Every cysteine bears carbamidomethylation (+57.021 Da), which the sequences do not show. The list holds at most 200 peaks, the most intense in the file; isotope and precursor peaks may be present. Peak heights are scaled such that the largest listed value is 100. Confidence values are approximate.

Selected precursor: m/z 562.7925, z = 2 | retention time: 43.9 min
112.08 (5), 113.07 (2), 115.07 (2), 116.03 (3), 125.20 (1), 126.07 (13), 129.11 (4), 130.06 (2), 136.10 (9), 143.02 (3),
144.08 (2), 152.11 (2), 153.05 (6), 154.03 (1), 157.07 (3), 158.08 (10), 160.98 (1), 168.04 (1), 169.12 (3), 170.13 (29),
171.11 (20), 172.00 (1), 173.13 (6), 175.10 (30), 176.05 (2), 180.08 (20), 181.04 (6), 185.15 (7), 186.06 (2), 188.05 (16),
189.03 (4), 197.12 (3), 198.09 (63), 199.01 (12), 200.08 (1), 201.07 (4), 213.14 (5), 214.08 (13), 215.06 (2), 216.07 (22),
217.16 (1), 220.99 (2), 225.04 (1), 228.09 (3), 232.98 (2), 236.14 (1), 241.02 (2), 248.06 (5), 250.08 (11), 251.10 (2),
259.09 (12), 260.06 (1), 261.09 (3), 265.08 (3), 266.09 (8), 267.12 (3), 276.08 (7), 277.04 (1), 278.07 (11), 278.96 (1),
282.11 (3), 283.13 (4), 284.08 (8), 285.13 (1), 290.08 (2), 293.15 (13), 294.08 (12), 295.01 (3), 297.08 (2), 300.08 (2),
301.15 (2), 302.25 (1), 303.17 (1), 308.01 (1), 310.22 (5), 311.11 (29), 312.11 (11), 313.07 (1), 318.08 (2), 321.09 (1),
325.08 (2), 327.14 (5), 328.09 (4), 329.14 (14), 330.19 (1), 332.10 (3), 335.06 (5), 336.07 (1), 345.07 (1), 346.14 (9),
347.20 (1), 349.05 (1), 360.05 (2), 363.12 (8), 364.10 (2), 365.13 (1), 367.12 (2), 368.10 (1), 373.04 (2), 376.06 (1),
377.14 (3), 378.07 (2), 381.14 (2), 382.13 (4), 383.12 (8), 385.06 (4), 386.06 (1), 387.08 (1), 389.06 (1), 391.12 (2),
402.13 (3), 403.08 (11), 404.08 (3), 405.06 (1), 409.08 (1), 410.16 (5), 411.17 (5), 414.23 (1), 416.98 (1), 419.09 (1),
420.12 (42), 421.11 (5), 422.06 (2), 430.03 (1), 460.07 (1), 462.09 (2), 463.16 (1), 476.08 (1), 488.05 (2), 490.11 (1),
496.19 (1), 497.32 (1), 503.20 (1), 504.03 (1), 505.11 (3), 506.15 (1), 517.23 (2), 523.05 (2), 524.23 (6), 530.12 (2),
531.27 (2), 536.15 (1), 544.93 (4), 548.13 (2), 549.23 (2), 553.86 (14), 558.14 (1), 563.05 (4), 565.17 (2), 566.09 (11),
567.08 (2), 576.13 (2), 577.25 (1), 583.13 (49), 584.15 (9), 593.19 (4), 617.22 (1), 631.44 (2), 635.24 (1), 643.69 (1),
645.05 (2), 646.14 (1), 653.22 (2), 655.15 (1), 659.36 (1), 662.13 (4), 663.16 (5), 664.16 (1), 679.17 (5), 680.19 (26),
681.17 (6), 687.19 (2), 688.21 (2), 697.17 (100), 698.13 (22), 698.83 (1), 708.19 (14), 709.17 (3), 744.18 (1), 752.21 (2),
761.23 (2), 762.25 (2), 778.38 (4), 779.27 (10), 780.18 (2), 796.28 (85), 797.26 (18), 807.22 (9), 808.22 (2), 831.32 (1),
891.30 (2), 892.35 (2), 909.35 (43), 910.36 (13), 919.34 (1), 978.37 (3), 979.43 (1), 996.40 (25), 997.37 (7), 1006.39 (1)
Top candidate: QSIVNYGSTR
Chance of being right: 0.99
Mods: none; Chemical formula: C47H77N15O17; Calculated mass: 1123.5622 Da; Precursor mass error: +7.3 ppm; Share of listed intensity explained: 59%; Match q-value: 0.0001; Observed mass: 1123.570 Da; Residues whose order the peaks leave open: none
Ions assigned:
mz,ion
136.10,imm Y
158.08,y1-NH3
175.10,y1
188.05,a2
198.09,b2-H2O
216.07,b2
259.09,y2-NH3
276.08,y2
311.11,b3-H2O
329.14,b3
346.14,y3-NH3
363.12,y3
364.10,y3 13C
402.13,y4-H2O
403.08,y4-NH3
404.08,y4-NH3 13C
410.16,b4-H2O
420.12,y4
421.11,y4 13C
524.23,b5-H2O
553.86,parent-H2O^2
565.17,y5-H2O
566.09,y5-NH3
567.08,y5-NH3 13C
583.13,y5
584.15,y5 13C
679.17,y6-H2O
680.19,y6-NH3
681.17,y6-NH3 13C
697.17,y6
698.13,y6 13C
778.38,y7-H2O
779.27,y7-NH3
780.18,y7-NH3 13C
796.28,y7
797.26,y7 13C
909.35,y8
910.36,y8 13C
978.37,y9-H2O
979.43,y9-H2O 13C
996.40,y9
997.37,y9 13C

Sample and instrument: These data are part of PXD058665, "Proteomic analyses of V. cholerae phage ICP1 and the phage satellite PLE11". The study covers Vibrio cholerae O1 biovar El Tor str. N16961 and Vibrio phage ICP1_2006_E. Experimental condition: strain: ICP1_2006_Dha_E deltaCRISPR deltacas2-3; material: purified ICP1 virions; genotype: PLE-negative host; treatment: infection with ICP1_2006_Dha_E deltaCRISPR deltacas2-3 at MOI 2.5. The protease used was trypsin. Instrument = Orbitrap Fusion Lumos; fragmentation = HCD. Expect fragment mass errors of up to 0.5 m/z.